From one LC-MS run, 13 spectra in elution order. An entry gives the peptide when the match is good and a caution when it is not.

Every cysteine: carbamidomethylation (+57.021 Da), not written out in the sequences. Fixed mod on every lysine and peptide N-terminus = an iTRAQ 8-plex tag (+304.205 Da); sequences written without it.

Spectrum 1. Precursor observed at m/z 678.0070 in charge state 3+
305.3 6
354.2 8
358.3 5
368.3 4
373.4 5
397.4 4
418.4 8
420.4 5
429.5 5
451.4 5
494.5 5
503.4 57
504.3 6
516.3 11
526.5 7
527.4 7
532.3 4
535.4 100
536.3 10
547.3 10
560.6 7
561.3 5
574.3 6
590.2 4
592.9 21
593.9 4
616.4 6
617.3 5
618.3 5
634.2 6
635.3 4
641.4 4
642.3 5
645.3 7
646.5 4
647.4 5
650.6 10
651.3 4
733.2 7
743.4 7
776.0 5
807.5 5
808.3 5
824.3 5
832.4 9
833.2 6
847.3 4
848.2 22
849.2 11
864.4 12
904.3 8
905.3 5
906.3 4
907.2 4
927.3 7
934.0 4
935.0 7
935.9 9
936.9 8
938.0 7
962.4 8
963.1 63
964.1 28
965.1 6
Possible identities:
#1 LEGEDDPDRSM(diox)K, 0.85
Order not fixed by the main ion series: L1-E2, G3-E4, P7-K12
Explained peaks:
535.4	y6 2+
547.3	b2
592.9	y7 2+
650.6	y8 2+
733.2	b4
848.2	b5
849.2	b5 isotope
963.1	b6
964.1	b6 isotope

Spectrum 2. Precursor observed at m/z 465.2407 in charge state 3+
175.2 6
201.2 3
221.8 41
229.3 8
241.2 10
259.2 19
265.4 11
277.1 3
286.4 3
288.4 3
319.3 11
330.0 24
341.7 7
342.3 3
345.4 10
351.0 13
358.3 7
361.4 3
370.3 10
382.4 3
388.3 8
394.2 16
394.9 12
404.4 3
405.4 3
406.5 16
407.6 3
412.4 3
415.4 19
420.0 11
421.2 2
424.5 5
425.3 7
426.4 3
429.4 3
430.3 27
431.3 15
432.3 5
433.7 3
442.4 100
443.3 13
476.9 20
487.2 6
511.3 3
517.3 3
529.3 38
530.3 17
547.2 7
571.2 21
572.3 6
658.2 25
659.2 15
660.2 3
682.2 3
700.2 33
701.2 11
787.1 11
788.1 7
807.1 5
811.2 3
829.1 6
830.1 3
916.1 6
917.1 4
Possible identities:
#1 DGGAASPATEGR as its M+1 isotope, 0.40
Explained peaks:
175.2	y1
394.9	y8 2+
430.3	y9 2+
487.2	y11 2+

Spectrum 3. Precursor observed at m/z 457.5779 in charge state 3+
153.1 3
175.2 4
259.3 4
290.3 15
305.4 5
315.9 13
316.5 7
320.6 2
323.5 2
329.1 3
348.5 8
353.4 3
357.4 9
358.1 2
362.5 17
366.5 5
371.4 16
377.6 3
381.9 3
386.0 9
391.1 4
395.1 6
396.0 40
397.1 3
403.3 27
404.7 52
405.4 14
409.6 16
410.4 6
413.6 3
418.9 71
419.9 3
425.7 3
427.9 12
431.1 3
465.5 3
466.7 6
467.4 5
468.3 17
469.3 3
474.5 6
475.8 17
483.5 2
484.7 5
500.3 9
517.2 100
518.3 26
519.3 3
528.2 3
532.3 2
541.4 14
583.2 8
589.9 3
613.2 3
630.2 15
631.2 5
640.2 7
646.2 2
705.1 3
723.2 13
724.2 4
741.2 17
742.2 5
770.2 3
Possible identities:
#1 YN(deam)GTLNLDR, 0.98
Order not fixed by the main ion series: none
Explained peaks:
175.2	y1
259.3	y4 2+
290.3	y2
315.9	y5 2+
357.4	y6-H2O 2+
371.4	b4 2+
403.3	y3
418.9	b5-H2O 2+
427.9	b5 2+
468.3	b1
469.3	b1 isotope
475.8	b6-H2O 2+
517.2	y4
518.3	y4 isotope
541.4	b7 2+
583.2	b2
630.2	y5
631.2	y5 isotope
640.2	b3
741.2	b4
742.2	b4 isotope

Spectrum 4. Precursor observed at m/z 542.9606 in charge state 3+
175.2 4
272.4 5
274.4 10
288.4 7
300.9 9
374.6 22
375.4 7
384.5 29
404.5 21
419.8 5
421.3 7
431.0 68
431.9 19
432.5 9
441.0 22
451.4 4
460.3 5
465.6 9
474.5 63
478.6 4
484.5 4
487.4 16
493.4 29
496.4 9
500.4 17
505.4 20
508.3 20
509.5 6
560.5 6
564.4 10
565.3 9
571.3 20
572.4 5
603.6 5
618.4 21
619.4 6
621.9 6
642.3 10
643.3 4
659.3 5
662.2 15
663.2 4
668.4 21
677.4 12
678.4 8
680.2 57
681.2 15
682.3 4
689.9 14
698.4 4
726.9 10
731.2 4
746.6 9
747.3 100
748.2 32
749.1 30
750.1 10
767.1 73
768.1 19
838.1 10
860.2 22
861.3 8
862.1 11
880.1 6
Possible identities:
#1 VTLELSN(deam)GSM(ox)VR, 0.98
Order not fixed by the main ion series: V1-L3, N7-G8
Explained peaks:
175.2	y1
384.5	y7 2+
421.3	y3
431.0	b5 2+
441.0	y8 2+
474.5	b6 2+
505.4	y9 2+ or b2
508.3	y4
509.5	y4 isotope
560.5	b8 2+
618.4	b3
619.4	b3 isotope
668.4	b10-H2O 2+
677.4	b10 2+
680.2	y6
681.2	y6 isotope
726.9	b11 2+
747.3	b4
748.2	b4 isotope
767.1	y7
768.1	y7 isotope

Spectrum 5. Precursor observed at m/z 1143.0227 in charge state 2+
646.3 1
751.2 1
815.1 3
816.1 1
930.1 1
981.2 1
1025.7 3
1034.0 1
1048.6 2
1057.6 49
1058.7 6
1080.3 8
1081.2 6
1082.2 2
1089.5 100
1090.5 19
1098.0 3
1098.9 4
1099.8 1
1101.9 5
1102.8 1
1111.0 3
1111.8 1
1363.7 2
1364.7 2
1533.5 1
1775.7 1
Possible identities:
#1 VLESTM(diox)VCVDNSEYM(ox)R, 0.40
Explained peaks:
646.3	b3
815.1	y6
816.1	y6 isotope
930.1	y7

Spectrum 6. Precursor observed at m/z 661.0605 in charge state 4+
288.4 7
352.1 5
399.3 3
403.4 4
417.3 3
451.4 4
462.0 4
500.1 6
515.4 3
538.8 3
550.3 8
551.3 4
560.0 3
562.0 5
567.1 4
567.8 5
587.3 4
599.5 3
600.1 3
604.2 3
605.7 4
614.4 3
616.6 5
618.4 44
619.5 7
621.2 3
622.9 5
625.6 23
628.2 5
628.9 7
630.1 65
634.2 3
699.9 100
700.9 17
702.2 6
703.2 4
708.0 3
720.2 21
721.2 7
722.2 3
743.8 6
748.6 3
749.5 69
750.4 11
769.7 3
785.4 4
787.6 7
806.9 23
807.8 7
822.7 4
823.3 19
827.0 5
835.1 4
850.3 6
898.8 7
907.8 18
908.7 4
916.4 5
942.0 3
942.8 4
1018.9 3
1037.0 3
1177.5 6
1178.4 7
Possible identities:
#1 CSVIRDSLYVDSDCTM(diox)DIR, 0.85
Order not fixed by the main ion series: C1-L8, S12-D13, C14-M16, I18-R19
Explained peaks:
288.4	y2
403.4	y3
618.4	b8 2+
699.9	b9 2+
749.5	b10 2+
806.9	b11 2+
907.8	b13 2+
1177.5	b17 2+

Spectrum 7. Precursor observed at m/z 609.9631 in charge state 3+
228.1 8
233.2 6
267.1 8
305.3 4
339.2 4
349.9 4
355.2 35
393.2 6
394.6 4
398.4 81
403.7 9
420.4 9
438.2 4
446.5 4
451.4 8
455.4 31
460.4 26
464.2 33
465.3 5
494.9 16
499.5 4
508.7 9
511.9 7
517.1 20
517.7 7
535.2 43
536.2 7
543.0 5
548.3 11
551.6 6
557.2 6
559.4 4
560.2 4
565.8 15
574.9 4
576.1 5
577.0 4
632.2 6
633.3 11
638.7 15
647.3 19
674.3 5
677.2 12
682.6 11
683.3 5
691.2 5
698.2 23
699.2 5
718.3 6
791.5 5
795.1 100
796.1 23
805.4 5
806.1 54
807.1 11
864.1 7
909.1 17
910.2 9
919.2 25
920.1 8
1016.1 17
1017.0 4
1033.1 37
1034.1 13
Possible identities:
#1 DQEELNPYAAW(diox)R, 0.90
Order not fixed by the main ion series: D1-Q2, W11-R12
Explained peaks:
398.4	y6 2+
403.7	b4 2+
455.4	y7 2+
464.2	y3
465.3	y3 isotope
511.9	y8 2+
517.1	b6 2+ or y4-H2O
535.2	y4
536.2	y4 isotope
548.3	b2
565.8	b7 2+
576.1	y9 2+
647.3	b8 2+
677.2	b3
682.6	b9 2+
698.2	y5
699.2	y5 isotope
718.3	b10 2+
795.1	y6
796.1	y6 isotope
806.1	b4
807.1	b4 isotope
909.1	y7
910.2	y7 isotope
919.2	b5
920.1	b5 isotope
1033.1	b6
1034.1	b6 isotope

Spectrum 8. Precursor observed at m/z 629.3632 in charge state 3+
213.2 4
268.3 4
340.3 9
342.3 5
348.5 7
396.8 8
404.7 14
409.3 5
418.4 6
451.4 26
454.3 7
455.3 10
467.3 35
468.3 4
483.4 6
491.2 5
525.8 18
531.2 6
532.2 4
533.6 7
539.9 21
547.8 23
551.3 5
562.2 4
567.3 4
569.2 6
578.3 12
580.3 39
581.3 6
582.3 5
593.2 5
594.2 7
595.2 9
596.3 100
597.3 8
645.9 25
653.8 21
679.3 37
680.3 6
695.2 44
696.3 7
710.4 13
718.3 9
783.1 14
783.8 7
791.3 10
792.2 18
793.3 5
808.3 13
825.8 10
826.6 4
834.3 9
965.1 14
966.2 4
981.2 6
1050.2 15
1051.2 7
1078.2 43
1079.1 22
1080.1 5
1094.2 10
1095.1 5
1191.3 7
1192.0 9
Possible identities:
#1 LLDM(diox)DGIIVEK, 0.80
#2 LLDFERVEEK, 0.05
More than one peptide fits the precursor and some of the fragments.
Explained peaks (top candidate):
340.3	y3 2+
396.8	y4 2+
451.4	y1
491.2	b6 2+
531.2	b2
547.8	b7 2+
562.2	y2-H2O
580.3	y2
581.3	y2 isotope
595.2	b8-H2O 2+
653.8	b9 2+
679.3	y3
680.3	y3 isotope
718.3	b10 2+
791.3	b4-H2O
792.2	y4
793.3	y4 isotope
981.2	b6
1094.2	b7
1095.1	b7 isotope

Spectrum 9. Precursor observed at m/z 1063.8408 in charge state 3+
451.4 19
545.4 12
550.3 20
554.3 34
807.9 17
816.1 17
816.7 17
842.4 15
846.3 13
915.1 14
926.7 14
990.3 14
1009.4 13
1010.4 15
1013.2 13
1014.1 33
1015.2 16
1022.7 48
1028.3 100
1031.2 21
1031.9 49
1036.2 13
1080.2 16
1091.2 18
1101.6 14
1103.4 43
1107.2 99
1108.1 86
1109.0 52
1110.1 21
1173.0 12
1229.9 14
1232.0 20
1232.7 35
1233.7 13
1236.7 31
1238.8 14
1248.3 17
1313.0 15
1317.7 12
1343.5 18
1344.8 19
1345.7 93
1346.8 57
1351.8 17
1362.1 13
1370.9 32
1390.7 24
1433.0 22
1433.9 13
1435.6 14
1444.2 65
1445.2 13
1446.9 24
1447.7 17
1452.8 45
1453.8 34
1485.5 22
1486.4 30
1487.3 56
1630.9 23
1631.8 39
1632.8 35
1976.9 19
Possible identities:
#1 MYENFVEEVDAVDNGISQWAEGEPR as its M+1 isotope, 0.45
#2 MYENFVEEVDAVDN(deam)GISQWAEGEPR, 0.10
#3 GAGPGRDQGFQGEHGSDSEGRGEGIPSSR as its M+1 isotope, 0.05
Explained peaks (top candidate):
842.4	b4
1009.4	b15 2+
1173.0	b18 2+
1343.5	y12
1631.8	b11
1632.8	b11 isotope

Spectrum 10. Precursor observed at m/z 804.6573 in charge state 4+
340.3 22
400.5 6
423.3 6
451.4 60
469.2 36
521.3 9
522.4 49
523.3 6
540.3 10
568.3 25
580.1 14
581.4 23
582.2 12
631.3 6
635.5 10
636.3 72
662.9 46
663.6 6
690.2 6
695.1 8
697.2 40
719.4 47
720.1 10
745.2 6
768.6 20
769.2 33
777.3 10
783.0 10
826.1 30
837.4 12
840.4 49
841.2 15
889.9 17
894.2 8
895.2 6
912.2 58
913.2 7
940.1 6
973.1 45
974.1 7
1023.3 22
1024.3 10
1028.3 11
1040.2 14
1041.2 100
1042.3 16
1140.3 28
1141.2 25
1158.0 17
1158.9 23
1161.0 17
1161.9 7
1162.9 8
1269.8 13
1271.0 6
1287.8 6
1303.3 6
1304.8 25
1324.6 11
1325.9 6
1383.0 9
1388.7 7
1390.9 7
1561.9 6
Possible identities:
#1 M(diox)LCEQYYLVAPELEVEEFNAK, 0.80
Explained peaks:
451.4	y1
521.3	y6 2+
522.4	y2
523.3	y2 isotope
581.4	b2 or b6 2+
636.3	y3
662.9	b7 2+
719.4	b8 2+
840.4	y12 2+
889.9	y13 2+
912.2	y5
913.2	y5 isotope
1023.3	y6-H2O
1024.3	y6-H2O isotope
1028.3	y15 2+
1041.2	y6
1042.3	y6 isotope
1140.3	y7
1141.2	y7 isotope
1324.6	b7
1383.0	b20 2+

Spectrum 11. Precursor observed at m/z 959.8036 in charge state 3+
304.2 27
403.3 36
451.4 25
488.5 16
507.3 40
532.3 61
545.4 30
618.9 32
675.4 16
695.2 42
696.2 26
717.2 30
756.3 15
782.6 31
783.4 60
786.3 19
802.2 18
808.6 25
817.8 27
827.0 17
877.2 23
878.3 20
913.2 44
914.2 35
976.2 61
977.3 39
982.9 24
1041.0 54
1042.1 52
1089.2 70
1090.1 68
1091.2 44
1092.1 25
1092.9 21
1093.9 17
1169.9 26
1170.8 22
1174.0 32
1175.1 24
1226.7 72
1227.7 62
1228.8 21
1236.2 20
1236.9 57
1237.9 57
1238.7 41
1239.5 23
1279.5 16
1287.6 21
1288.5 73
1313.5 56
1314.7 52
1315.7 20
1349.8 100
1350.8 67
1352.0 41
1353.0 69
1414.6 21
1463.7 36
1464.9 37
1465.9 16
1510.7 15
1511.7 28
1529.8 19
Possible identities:
#1 SDPLCVLFLNTSGQQW(diox)YEVER, 0.90
Order not fixed by the main ion series: S1-D2, P3-L4, V6-L7, F8-L9, G13-Q15, E20-R21
Explained peaks:
304.2	y2
403.3	y3
507.3	b2
532.3	y4
545.4	b7 2+
675.4	b9 2+
695.2	y5
717.2	b4
783.4	b11 2+
877.2	b5
913.2	y6
982.9	b15 2+
1174.0	b17 2+
1226.7	y9
1227.7	y9 isotope
1237.9	b18 2+
1287.6	b19 2+
1313.5	y10
1314.7	y10 isotope
1349.8	b9
1350.8	b9 isotope
1414.6	y11
1463.7	b10
1464.9	b10 isotope

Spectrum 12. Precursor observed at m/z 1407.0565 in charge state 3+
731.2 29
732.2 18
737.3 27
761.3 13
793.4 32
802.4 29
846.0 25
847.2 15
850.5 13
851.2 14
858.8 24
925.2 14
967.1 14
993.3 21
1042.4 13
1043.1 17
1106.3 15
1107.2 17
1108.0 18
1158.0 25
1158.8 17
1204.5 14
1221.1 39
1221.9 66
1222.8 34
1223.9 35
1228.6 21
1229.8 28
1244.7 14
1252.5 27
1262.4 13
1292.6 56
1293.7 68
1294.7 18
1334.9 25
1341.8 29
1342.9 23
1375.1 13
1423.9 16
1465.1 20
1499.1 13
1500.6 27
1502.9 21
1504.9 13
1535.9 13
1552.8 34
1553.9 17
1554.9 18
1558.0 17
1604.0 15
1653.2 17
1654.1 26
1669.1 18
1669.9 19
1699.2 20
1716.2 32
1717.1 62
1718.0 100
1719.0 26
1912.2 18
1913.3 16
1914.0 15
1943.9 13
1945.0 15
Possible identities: no confident match

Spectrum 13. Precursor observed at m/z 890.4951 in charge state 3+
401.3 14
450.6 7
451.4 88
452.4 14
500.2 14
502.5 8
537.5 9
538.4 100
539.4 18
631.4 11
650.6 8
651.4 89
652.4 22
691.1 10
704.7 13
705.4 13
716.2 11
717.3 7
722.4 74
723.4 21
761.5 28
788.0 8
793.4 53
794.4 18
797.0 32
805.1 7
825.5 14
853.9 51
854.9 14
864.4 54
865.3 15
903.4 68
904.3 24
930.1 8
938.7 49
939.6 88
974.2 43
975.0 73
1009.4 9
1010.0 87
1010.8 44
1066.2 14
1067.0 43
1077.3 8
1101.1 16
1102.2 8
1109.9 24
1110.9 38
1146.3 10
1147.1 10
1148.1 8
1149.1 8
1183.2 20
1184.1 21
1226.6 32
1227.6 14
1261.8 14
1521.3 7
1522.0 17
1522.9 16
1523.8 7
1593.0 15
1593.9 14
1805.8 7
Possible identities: no reliable match

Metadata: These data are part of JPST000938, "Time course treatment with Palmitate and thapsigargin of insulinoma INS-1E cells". The biological source of the sample is Rattus rattus. Sample details: material: INS-1E insulinoma cells; strain: INS-1E. Proteins were proteolysed with trypsin. The instrument was LTQ Orbitrap Velos, and the fragmentation method was CID. Fragment tolerance: 0.5 m/z.